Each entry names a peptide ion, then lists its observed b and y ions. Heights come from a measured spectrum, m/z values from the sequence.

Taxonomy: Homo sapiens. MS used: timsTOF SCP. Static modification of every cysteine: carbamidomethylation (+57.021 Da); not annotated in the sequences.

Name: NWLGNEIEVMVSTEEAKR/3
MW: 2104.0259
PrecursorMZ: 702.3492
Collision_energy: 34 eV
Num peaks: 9
367.20 82 y6++
460.25 72 y8++
632.34 89 y5+
639.82 100 y11++
733.38 54 y6+
820.42 49 y7+
846.42 77 y15++
919.48 42 y8+
1186.56 44 b10+

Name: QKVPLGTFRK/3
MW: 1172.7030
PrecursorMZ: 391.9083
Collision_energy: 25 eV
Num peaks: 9
356.23 45 b3+
409.75 100 y7++
436.26 44 b8++
450.28 35 y3+
453.28 38 b4+
551.33 48 y4+
608.35 67 y5+
721.44 67 y6+
818.49 24 y7+

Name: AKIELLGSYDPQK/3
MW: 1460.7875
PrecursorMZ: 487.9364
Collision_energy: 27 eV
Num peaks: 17
275.17 24 y2+
313.22 28 b3+
325.66 32 y5++
334.72 49 b6++
372.22 81 y3+
397.69 45 y7++
442.27 50 b4+
454.23 25 y8++
487.25 36 y4+
555.35 30 b5+
650.31 73 y5+
668.43 29 b6+
725.46 20 b7+
737.35 27 y6+
794.37 100 y7+
812.49 17 b8+
907.45 17 y8+

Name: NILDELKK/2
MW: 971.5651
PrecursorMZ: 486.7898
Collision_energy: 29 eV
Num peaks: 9
275.21 26 y2+
341.22 27 b3+
388.29 34 y3+
456.25 21 b4+
517.33 28 y4+
585.29 16 b5+
632.36 36 y5+
745.45 100 y6+
858.53 6 y7+

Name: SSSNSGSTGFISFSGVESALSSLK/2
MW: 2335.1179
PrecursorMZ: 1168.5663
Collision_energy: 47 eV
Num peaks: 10
347.23 58 y3+
434.26 100 y4+
618.38 39 y6+
705.41 66 y7+
708.28 50 b8+
912.37 52 b10+
990.55 15 y10+
1077.58 38 y11+
1259.55 61 b13+
1424.76 49 y14+

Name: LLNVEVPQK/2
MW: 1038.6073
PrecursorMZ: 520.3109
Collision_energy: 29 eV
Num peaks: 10
275.17 52 y2+
341.22 41 b3+
372.22 100 y3+
440.29 14 b4+
471.29 36 y4+
569.33 46 b5+
600.34 42 y5+
699.40 23 y6+
813.45 46 y7+
926.53 19 y8+

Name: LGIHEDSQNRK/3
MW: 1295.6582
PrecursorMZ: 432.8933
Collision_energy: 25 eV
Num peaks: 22
303.21 5 y2+
316.68 10 y5++
374.19 4 y6++
376.68 2 b7++
417.26 28 y3+
421.26 4 b4+
438.71 9 y7++
440.71 3 b8++
507.24 100 y8++
545.32 10 y4+
550.30 8 b5+
563.78 17 y9++
575.78 5 b10++
592.29 89 y10++
632.35 19 y5+
665.33 6 b6+
747.37 32 y6+
752.36 5 b7+
876.42 35 y7+
880.42 3 b8+
994.46 2 b9+
1013.48 5 y8+

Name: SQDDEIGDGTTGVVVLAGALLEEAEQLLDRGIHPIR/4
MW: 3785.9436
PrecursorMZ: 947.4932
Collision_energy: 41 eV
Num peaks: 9
385.26 59 y3+
575.19 51 b5+
688.28 46 b6+
860.33 31 b8+
917.35 33 b9+
1001.56 63 y17++
1101.11 100 y20++
1119.44 41 b11+
1157.65 68 y21++

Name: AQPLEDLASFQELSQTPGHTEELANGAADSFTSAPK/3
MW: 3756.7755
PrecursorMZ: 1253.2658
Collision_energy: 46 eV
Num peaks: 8
402.23 74 y4+
767.39 96 b7+
838.43 59 b8+
923.43 41 y18++
923.45 44 y9+
1418.18 74 b27++
1496.20 47 y29++
1552.74 100 y30++

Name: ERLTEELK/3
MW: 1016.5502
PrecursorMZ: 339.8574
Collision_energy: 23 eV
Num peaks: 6
286.15 61 b2+
389.24 50 y3+
399.24 100 b3+
500.28 44 b4+
518.28 58 y4+
629.33 26 b5+